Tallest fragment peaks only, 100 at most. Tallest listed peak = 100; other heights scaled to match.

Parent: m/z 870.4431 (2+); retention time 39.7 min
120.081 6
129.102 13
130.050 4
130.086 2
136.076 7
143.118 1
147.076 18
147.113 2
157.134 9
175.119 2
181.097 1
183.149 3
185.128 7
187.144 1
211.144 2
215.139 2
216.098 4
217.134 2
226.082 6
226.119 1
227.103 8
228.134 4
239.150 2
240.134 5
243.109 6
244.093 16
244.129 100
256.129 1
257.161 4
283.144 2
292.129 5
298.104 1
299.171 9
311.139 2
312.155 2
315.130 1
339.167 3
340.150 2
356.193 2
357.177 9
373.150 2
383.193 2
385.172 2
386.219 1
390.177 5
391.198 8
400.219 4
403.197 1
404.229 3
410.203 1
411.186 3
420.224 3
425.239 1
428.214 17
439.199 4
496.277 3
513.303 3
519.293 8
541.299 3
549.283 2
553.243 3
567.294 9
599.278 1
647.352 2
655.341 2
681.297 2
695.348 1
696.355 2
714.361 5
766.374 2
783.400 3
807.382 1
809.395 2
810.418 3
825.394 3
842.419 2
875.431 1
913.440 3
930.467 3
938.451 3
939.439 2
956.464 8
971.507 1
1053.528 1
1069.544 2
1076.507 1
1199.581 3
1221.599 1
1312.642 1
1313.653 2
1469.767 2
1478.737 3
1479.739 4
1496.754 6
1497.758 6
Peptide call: ALNEINQFYQKFPQ - 99%
Calculated monoisotopic mass: 1738.8679 Da; Mass error: +2.2 ppm; Explained intensity: 78%; Bonds covered: 12 of 13; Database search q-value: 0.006; Source protein: Alpha-S2-casein (CSN1S2, P02663); Protein positions: 96-109; Specificity: one end was not made by the enzyme
Assignments: 244.13 -> y2, 147.08 -> y1, 428.21 -> b4, 244.09 -> internal-NE, 299.17 -> b3, 357.18 -> internal-LNE, 157.13 -> a2, 567.29 -> internal-FYQK, 391.20 -> y3, 519.29 -> y4, 227.10 -> y2-NH3, 136.08 -> immonium Y, 185.13 -> b2, 1497.76 -> b12 isotope, 120.08 -> immonium F, 226.08 -> internal-NE-H2O, 243.11 -> internal-NQ, 1496.75 -> b12, 390.18 -> internal-NQF, 292.13 -> internal-YQ, 400.22 -> a4, 439.20 -> internal-QFY, 257.16 -> internal-QK, 216.10 -> internal-NE-CO, 130.05 -> y1-NH3, 1479.74 -> b12-NH3, 228.13 -> internal-LN, 411.19 -> b4-NH3, 1199.58 -> y9, 339.17 -> internal-LNE-H2O, 1478.74 -> b12-H2O, 404.23 -> internal-QKF, 930.47 -> b8, 420.22 -> internal-YQK, 541.30 -> b5, 913.44 -> b8-NH3, 513.30 -> a5, 783.40 -> b7, 553.24 -> internal-NQFY, 810.42 -> y6, 647.35 -> y5, 311.14 -> internal-FY, 766.37 -> b7-NH3, 283.14 -> internal-FY-CO, 356.19 -> internal-INQ, 655.34 -> b6, 1076.51 -> b9-NH3, 410.20 -> b4-H2O, 226.12 -> y2-H2O, 1221.60 -> b10

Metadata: The biological material was derived from Roseburia intestinalis L1-82. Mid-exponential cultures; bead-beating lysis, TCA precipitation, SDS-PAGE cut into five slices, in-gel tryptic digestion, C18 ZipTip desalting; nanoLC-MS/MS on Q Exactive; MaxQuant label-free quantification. Sample details: strain: L1-82; genome: PRJNA30005; medium: YCFA with 0.5% acetylated galactoglucomannan; time: mid-exponential phase. Proteolysis was carried out with trypsin. Measured on Q Exactive (HCD).